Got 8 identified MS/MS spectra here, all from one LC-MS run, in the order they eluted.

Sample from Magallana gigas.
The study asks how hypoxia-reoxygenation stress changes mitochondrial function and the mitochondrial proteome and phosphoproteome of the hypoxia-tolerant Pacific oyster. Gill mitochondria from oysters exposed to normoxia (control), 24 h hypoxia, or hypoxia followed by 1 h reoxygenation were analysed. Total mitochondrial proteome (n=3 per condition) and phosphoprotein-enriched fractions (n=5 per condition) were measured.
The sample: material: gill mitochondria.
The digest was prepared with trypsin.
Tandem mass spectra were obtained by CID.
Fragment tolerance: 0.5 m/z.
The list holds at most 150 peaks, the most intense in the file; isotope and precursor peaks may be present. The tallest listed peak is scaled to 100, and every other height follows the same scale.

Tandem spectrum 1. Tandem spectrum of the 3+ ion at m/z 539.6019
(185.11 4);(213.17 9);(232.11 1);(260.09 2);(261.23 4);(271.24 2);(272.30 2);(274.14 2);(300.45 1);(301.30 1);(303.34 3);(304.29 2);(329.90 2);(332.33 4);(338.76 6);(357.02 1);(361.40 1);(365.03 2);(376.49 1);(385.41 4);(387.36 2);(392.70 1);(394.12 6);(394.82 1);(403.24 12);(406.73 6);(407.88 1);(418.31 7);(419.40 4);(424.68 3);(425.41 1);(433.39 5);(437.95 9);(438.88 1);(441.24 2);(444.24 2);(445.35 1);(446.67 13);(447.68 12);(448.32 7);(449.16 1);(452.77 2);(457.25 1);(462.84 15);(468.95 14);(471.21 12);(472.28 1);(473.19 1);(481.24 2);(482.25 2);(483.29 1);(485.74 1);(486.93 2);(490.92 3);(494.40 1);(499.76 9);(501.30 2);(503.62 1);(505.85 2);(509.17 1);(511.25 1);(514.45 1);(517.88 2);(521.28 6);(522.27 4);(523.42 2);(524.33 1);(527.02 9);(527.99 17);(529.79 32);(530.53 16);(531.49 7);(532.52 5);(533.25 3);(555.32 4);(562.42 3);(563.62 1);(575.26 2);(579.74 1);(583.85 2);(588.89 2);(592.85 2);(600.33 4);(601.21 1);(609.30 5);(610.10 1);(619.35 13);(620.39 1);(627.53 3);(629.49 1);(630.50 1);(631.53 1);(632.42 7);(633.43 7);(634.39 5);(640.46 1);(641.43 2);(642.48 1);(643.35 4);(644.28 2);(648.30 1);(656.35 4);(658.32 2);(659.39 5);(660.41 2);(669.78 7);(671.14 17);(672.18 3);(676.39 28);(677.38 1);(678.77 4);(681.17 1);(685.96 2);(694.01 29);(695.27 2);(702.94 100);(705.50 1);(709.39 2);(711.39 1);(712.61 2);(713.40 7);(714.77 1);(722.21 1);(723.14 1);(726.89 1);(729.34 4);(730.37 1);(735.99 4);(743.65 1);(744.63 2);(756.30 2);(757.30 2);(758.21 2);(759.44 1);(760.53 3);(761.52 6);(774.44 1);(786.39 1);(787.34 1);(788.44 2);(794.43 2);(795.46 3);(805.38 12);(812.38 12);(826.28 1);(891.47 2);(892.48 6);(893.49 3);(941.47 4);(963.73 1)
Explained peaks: y2 +NK (261.23); y6 (619.35); y7 +G (676.39); y8 +E (805.38); y8++ (403.24); y12++ (588.89); y14++ +PM (702.94); b2 +VL (213.17); b4 +PM (441.24); b5 +N (555.32); b6 +T (656.35); b7 +G (713.40); b8 +V (812.38); b9 +E (941.47); b9++ (471.21); b10++ +G (499.76); b12++ +GE (592.85); b13++ +T (643.35); y14-H2O++ (694.01); b8-H2O (794.43); y6 isotope (620.39); y7 isotope (677.38)
Possible identities:
#1 VLPMNTGVEGGETANK [99%]
Formula: C67H113N19O25S
Mass error: -2.3 ppm
Intensity explained: 38%
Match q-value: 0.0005

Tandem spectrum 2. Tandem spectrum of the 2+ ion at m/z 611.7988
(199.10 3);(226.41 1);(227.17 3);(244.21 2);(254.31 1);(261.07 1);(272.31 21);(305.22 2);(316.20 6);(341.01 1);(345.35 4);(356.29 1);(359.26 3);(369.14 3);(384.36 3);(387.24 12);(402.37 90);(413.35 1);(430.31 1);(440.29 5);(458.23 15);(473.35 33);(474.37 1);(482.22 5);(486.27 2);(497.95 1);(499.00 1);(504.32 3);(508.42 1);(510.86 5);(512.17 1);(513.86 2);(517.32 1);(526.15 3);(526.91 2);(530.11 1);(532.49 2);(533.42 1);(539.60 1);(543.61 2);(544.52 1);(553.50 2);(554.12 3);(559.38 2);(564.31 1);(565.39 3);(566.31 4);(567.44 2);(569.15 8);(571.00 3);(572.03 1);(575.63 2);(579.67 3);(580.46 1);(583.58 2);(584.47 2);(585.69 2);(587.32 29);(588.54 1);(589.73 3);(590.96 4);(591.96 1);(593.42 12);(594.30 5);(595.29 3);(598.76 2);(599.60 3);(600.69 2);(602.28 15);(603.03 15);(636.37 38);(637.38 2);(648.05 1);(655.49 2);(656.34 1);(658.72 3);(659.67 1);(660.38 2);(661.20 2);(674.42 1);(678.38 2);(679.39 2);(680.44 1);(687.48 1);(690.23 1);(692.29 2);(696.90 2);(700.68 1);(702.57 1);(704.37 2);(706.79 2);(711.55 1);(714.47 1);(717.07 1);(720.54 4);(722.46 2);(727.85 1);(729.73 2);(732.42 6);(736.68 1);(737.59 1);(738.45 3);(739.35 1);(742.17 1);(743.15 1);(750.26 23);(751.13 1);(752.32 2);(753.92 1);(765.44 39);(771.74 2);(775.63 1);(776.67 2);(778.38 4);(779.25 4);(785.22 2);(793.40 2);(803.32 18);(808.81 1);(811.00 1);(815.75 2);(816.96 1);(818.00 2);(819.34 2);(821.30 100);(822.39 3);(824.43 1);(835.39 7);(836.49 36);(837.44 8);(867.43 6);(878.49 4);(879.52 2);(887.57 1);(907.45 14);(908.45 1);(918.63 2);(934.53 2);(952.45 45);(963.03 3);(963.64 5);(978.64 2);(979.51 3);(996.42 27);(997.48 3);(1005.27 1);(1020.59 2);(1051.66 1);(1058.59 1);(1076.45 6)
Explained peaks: y4 (402.37); y5 +A (473.35); y6 +Y (636.37); y7 +E (765.44); y8 +A (836.49); y9 +A (907.45); y10++ +L (510.86); b3 +SDL (316.20); b4 +A (387.24); b5 +A (458.23); b6 +E (587.32); b7 +Y (750.26); b8 +A (821.30); b11 +PSA (1076.45); y4-H2O (384.36); b4-H2O (369.14); b5-H2O (440.29); b7-H2O (732.42); b8-H2O (803.32); a4 (359.26); a8 (793.40); prec-H2O++ (603.03); y5 isotope (474.37); y6 isotope (637.38); b7 isotope (751.13); b8 isotope (822.39); y8 isotope (837.44); y9 isotope (908.45)
Possible identities:
#1 SDLAAEYAPSAK [99%]
Formula: C53H83N13O20
Mass error: -3.8 ppm
Intensity explained: 59%
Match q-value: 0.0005

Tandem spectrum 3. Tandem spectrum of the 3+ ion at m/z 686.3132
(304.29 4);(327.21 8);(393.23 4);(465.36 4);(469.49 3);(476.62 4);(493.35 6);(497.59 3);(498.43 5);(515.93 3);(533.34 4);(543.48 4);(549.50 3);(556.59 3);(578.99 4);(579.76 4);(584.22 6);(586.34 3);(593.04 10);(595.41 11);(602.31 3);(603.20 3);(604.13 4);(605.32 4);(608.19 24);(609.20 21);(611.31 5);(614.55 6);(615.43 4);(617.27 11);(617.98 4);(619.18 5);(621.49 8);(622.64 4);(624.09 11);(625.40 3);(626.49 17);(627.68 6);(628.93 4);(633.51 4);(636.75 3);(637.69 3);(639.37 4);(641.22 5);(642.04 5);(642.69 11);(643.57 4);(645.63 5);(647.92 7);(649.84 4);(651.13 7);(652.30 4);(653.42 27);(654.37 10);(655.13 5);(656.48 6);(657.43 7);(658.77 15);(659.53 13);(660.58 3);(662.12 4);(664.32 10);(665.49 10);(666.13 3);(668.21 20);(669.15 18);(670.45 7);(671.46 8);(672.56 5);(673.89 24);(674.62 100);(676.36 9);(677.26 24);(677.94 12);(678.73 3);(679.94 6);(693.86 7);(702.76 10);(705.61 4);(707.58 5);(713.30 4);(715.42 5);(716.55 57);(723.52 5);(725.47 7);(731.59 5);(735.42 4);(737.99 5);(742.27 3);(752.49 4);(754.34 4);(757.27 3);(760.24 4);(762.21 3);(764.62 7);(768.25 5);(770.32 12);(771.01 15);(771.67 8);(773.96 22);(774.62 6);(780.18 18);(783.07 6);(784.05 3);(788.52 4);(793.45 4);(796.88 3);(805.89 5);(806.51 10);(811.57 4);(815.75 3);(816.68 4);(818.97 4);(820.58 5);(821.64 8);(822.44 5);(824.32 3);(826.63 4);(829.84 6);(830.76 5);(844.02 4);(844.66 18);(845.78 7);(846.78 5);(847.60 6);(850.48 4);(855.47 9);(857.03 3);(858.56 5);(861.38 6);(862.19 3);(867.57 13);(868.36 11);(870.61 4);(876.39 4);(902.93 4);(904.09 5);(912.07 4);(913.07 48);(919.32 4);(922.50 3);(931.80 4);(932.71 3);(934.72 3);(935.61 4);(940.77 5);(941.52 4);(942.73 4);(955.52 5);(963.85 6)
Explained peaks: y5 (653.42); y6 +T (754.34); y12++ (626.49); b5 (608.19); b7 +PT (806.51); b11++ (595.41); b12++ +G (624.09); b14++ +GT (702.76); y14-H2O++ (716.55); y17-H2O++ (913.07); b17-H2O++ (867.57); y13++ or a6 (677.26); y5 isotope (654.37)
Possible identities:
#1 ITDYDPTPANTGGTPYSMR [90%]
Formula: C88H133N23O32S
Mass error: -1.5 ppm
Intensity explained: 22%
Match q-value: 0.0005

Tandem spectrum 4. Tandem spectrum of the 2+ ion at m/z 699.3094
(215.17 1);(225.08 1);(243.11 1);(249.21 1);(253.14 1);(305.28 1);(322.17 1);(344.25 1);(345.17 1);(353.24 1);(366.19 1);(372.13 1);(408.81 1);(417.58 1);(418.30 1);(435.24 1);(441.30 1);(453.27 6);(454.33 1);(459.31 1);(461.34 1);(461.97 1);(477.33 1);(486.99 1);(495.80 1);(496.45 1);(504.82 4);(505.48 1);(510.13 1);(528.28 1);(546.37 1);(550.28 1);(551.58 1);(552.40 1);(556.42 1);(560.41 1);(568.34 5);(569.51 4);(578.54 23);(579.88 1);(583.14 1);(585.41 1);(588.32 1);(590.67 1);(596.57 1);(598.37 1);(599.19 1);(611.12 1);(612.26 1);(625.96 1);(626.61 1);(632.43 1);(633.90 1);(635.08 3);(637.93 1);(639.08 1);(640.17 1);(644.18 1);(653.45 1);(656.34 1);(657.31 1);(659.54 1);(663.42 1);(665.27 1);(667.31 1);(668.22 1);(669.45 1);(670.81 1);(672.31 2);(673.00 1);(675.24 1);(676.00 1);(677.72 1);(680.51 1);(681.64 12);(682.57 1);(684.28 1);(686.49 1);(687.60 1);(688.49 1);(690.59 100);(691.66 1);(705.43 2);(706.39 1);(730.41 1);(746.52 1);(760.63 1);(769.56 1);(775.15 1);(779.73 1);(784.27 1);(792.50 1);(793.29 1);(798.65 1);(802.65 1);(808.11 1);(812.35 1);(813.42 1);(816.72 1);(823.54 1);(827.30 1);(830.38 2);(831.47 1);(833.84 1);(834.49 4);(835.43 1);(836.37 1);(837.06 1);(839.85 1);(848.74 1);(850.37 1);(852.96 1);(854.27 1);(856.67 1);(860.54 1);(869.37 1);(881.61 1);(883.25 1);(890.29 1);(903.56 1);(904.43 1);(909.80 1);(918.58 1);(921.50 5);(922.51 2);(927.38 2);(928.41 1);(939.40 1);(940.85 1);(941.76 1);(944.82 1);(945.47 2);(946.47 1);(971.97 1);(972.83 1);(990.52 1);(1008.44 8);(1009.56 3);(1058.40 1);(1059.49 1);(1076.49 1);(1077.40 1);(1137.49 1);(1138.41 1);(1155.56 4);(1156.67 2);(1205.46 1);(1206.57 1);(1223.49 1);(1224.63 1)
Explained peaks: y3 +MFR (453.27); y4 +D (568.34); y6 +EH (834.49); y7 +S (921.50); y8 +S (1008.44); y8++ (504.82); y9 +F (1155.56); y9++ (578.54); y10++ +I (635.08); b8 (945.47); prec-H2O++ (690.59); y3 isotope (454.33); y6 isotope (835.43); y7 isotope (922.51); b8 isotope (946.47); y8 isotope (1009.56); y9 isotope (1156.67)
Possible identities:
#1 EIFSSEHDMFR [99%]
Formula: C61H88N16O20S
Mass error: -2.8 ppm
Intensity explained: 70%
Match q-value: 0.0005

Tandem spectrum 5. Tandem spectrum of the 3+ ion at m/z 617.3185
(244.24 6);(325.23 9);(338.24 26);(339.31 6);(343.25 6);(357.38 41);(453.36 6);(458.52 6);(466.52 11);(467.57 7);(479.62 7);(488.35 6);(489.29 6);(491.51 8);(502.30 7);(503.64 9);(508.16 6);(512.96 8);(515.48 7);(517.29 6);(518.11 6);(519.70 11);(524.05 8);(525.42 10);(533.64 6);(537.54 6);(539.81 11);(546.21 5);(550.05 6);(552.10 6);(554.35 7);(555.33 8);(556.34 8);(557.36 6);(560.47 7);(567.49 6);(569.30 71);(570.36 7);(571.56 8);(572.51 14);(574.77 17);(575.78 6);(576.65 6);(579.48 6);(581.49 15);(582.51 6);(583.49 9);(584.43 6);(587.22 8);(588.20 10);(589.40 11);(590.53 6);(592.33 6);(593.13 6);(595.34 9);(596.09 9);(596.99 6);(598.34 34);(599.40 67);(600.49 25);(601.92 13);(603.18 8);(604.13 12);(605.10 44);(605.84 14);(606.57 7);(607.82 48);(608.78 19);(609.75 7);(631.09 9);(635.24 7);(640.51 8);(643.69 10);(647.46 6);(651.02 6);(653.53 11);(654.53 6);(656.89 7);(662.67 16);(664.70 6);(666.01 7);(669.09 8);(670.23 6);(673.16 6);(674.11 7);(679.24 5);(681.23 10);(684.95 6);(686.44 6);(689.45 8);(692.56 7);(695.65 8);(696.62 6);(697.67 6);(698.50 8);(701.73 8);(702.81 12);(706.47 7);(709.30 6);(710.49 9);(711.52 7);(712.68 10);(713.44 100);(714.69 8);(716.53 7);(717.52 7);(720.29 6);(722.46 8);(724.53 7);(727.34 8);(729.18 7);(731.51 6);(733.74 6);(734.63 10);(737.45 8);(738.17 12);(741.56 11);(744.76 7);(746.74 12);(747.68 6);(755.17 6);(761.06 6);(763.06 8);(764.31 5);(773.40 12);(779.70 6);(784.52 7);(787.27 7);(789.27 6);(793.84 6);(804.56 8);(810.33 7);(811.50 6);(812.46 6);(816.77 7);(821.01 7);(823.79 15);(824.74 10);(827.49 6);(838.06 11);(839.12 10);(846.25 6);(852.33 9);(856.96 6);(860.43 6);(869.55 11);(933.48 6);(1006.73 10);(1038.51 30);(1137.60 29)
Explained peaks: y2 +YR (338.24); y3 +D (453.36); y5 +PY (713.44); y5++ (357.38); y7 +GV (869.55); y10++ +TNL (599.40); b5 (554.35); b6 +V (653.53); b9++ +TNL (491.51); b10 +G (1038.51); b10++ (519.70); b11 +V (1137.60); b11++ (569.30); y4-H2O (598.34); b7-NH3 (737.45)
Possible identities:
#1 LPTNQVTNLGVPYDYR [99%]
Formula: C83H128N22O26
Mass error: -1.8 ppm
Intensity explained: 28%
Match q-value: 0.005

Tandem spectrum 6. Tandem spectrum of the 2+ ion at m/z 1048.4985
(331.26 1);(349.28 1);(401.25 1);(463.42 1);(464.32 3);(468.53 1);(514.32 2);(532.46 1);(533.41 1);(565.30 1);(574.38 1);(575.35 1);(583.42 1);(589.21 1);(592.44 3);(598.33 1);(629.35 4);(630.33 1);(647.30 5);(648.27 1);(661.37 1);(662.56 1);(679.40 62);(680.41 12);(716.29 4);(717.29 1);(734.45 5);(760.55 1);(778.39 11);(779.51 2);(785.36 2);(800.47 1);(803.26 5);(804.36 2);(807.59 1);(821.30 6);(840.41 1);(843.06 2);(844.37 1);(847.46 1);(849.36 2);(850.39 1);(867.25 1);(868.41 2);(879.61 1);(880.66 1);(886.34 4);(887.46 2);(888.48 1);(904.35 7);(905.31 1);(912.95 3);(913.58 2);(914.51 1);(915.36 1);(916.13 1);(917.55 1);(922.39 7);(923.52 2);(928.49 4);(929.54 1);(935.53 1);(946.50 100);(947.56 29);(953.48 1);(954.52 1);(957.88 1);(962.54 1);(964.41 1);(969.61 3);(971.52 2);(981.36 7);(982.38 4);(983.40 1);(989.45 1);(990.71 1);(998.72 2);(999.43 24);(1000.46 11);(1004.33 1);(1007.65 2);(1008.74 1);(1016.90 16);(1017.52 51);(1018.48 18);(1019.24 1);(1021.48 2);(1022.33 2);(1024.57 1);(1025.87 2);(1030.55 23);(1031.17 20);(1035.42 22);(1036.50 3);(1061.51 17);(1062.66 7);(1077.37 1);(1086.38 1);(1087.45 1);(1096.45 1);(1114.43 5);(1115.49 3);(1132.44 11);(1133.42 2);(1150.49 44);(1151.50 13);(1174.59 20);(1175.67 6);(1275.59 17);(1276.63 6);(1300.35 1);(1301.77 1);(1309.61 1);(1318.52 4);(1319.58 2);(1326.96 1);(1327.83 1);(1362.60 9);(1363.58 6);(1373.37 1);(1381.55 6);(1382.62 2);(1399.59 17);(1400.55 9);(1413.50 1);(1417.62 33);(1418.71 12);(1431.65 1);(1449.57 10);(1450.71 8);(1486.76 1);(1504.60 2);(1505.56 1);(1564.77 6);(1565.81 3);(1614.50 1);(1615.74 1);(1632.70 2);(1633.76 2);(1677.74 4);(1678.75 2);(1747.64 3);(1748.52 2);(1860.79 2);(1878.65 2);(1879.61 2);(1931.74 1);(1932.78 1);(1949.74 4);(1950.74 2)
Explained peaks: y4 (464.32); y5 +Q (592.44); y6 +S (679.40); y7 +V (778.39); y8 +A (849.36); y9 +P (946.50); y10 +D (1061.51); y11 +I (1174.59); y12 +T (1275.59); y13 +S (1362.60); y14 +S (1449.57); y15 +D (1564.77); y16 +L (1677.74); y17++ +M[Oxidation] (912.95); y18++ +I (969.61); b6 (647.30); b7 +S (734.45); b8 +S (821.30); b9 +T (922.39); b10 +I (1035.42); b11 +D (1150.49); b13 +PA (1318.52); b14 +V (1417.62); b15 +S (1504.60); b16 +Q (1632.70); b17 +D (1747.64); b19 +MA (1949.74); y9-H2O (928.49); b7-H2O (716.29); b8-H2O (803.26); b9-H2O (904.35); b10-H2O (1017.52); b11-H2O (1132.44); b14-H2O (1399.59); b6 isotope (648.27); y6 isotope (680.41); b7-H2O isotope (717.29); y7 isotope (779.51); b8-H2O isotope (804.36); y8 isotope (850.39); b9-H2O isotope (905.31); b9 isotope (923.52); y9-H2O isotope (929.54); y9 isotope (947.56); b10-H2O isotope (1018.48); b10 isotope (1036.50); y10 isotope (1062.66); b11-H2O isotope (1133.42); b11 isotope (1151.50); y11 isotope (1175.67); y12 isotope (1276.63); b13 isotope (1319.58); y13 isotope (1363.58); b14-H2O isotope (1400.55); b14 isotope (1418.71); y14 isotope (1450.71); b15 isotope (1505.56); y15 isotope (1565.81); b16 isotope (1633.76); y16 isotope (1678.75); b17 isotope (1748.52); b19 isotope (1950.74)
Possible identities:
#1 GTIM[Oxidation]LDSSTIDPAVSQDMAK [99%]
Formula: C86H146N22O34S2
Mass error: +0.5 ppm
Intensity explained: 75%
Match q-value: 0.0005

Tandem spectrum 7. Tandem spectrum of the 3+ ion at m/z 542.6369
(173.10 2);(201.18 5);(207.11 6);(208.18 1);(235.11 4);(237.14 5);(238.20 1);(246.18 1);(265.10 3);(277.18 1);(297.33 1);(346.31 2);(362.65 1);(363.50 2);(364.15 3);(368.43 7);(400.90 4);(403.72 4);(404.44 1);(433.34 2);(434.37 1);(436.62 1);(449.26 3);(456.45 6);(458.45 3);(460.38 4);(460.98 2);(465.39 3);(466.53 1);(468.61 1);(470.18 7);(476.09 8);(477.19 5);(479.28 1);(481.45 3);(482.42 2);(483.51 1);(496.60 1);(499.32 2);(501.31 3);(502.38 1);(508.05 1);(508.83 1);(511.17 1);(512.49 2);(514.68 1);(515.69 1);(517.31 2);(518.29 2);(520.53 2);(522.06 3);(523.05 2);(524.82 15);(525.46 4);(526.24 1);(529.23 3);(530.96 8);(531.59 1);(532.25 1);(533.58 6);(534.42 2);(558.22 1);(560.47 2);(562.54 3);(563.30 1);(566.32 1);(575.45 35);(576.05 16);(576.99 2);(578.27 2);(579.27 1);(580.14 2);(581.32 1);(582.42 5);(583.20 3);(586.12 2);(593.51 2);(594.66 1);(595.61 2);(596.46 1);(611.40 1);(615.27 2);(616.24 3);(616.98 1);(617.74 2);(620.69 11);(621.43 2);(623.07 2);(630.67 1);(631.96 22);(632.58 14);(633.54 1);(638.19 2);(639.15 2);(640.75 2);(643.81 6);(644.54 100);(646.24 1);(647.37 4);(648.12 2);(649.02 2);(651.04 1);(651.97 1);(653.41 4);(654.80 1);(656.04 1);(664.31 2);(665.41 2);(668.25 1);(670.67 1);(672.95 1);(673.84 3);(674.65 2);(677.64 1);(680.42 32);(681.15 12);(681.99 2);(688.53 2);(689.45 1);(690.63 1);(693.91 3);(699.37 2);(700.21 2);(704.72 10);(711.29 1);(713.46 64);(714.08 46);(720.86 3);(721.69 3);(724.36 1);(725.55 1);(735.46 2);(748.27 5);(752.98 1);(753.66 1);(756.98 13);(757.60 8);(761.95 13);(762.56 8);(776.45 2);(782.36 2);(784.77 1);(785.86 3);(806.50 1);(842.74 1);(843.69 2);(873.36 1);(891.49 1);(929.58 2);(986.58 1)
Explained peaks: y7++ (368.43); y8++ +A (403.72); y10++ +EL (524.82); y11++ +T (575.45); y12++ +L (631.96); y13++ +Y (713.46); y14++ +S (756.98); b2 +LS (201.18); b3 +Y (364.15); b5 +LT (578.27); a2 (173.10); y13-H2O++ or y13-NH3++ (704.72)
Possible identities:
#1 LSYLTELAAAHPALR [99%]
Formula: C74H120N20O21
Mass error: -3.0 ppm
Intensity explained: 25%
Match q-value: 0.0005

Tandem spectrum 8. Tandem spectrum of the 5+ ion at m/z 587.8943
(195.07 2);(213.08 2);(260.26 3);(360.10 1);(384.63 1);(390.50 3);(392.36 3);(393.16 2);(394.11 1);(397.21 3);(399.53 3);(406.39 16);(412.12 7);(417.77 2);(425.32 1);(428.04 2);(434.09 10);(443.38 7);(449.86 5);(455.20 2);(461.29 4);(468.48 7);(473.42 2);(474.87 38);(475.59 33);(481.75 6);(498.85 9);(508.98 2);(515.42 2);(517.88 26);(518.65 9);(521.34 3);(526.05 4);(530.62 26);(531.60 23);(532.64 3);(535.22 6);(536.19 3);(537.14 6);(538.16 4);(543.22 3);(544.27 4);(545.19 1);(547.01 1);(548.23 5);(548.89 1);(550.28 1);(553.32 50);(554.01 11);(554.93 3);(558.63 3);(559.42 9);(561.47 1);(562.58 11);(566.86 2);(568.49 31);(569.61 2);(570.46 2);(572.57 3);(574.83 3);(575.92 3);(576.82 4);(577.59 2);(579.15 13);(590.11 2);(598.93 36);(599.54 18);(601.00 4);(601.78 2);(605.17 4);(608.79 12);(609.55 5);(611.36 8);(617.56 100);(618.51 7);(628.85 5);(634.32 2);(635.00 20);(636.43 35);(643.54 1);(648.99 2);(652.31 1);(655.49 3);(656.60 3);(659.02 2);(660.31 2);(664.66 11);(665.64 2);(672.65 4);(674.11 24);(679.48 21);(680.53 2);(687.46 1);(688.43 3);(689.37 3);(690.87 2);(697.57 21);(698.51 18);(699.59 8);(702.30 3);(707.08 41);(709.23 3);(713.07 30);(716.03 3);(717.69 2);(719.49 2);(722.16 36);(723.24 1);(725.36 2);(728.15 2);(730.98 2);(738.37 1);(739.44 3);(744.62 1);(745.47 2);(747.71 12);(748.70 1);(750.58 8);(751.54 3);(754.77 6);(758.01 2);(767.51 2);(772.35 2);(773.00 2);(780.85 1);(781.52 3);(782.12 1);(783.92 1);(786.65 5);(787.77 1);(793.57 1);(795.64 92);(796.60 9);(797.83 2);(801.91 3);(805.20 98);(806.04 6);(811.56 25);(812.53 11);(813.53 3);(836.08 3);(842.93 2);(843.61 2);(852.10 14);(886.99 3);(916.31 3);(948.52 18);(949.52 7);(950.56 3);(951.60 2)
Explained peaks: y4 (535.22); y5 +T (636.43); y8++ +IRE (517.88); y9++ +A (553.32); y10++ +Q (617.56); y11++ +L (674.11); y12++ +F (747.71); y12+++ (498.85); y13++ +D (805.20); b10++ (598.93); b11++ +M (664.66); b12++ +D (722.16); b13++ +F (795.64); b14++ +L (852.10); b15+++ +Q (611.36); b16+++ +A (635.00); b12-H2O++ (713.07); b5 or b14+++ (568.49)
Possible identities:
#1 NVKPEHYLNTMDFLQAIRETQEKM [99%]
Formula: C128H203N35O40S2
Mass error: -0.6 ppm
Intensity explained: 47%
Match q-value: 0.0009